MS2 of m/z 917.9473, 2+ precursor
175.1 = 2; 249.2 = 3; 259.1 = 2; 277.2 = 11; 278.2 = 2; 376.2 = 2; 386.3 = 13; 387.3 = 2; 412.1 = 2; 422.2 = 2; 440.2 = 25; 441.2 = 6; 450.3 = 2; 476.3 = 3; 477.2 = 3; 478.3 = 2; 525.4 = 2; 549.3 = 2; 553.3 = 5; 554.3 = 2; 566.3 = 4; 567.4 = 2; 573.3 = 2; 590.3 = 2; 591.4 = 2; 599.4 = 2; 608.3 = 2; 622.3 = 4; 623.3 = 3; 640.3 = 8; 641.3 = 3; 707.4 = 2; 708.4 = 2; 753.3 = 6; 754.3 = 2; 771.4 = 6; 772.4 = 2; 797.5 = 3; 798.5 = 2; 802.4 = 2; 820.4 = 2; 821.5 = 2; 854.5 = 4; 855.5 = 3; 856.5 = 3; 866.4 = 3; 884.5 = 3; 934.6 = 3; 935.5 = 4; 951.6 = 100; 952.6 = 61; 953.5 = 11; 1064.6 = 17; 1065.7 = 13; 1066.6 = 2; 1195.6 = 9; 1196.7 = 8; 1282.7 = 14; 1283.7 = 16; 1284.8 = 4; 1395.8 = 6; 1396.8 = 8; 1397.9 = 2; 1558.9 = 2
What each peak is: 175.1 [y1], 386.3 [y3], 599.4 [y5], 797.5 [y7], 854.5 [y8], 951.6 [y9], 476.3 [y9 2+], 1064.6 [y10], 1195.6 [y11], 1282.7 [y12], 1395.8 [y13], 277.2 [b2], 440.2 [b3], 553.3 [b4], 640.3 [b5], 771.4 [b6], 884.5 [b7], 934.6 [y9-NH3], 259.1 [b2-H2O], 422.2 [b3-H2O], 622.3 [b5-H2O], 753.3 [b6-H2O], 866.4 [b7-H2O], 249.2 [a2], 412.1 [a3], 525.4 [a4], 856.5 [a7], 387.3 [y3 iso1], 441.2 [b3 iso1], 554.3 [b4 iso1], 641.3 [b5 iso1], 772.4 [b6 iso1], 855.5 [y8 iso1], 952.6 [y9 iso1], 1065.7 [y10 iso1], 1196.7 [y11 iso1]
Proposed sequence: M[Oxidation]EYLSMLPGPTNVPNR
Estimated probability: 99%
Alternative assignments: none
Modified residues: oxidation on M1
Formula: C79H127N21O25S2
Mass error: +2.6 ppm
Backbone bonds with an ion: 11 of 15
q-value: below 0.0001
Protein: Serine--pyruvate transaminase (Nmar_1731, A9A2V0)
Position in protein: 1-16
Protein's organism: Nitrosopumilus maritimus

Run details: The biological source of the sample is Nitrosopumilus maritimus SCM1. Experimental condition: strain: SCM1; material: whole cells; medium: trace metal clean medium with 1 mM ammonia. Digestion protease: trypsin. Spectrometer: Orbitrap Fusion. Expect fragment mass errors of up to 0.5 m/z.